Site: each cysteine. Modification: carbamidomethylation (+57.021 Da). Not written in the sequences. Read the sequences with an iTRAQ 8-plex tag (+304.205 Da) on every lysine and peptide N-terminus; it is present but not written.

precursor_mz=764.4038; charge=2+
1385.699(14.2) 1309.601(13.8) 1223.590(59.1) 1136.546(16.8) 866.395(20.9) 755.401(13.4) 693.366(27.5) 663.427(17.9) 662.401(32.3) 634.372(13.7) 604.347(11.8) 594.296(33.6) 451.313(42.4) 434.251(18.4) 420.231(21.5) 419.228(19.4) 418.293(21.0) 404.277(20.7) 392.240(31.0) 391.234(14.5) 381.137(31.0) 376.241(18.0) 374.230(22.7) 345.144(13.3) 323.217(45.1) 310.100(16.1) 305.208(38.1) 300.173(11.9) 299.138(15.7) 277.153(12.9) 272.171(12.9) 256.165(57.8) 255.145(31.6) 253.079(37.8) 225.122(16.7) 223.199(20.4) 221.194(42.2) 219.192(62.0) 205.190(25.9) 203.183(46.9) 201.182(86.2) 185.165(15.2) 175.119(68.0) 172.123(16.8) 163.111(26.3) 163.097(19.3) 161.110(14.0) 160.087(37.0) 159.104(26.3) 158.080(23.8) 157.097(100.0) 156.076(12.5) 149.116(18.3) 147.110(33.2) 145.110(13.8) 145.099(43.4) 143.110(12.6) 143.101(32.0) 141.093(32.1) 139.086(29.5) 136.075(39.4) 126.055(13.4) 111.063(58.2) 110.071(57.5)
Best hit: STEEDVVAFAR - 0.50
Interpreted peaks:
m/z 175.119: y1+
m/z 305.208: cleaved tag
m/z 392.240: b1+
m/z 866.395: b5+
m/z 1136.546: y10+

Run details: Source organism: Penaeus vannamei. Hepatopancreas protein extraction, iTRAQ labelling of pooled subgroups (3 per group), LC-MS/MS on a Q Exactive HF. Experimental condition: material: hepatopancreas; treatment: white spot syndrome virus infection; time: 12 h post infection. Cleaved with trypsin. The measurements were made on Q Exactive HF.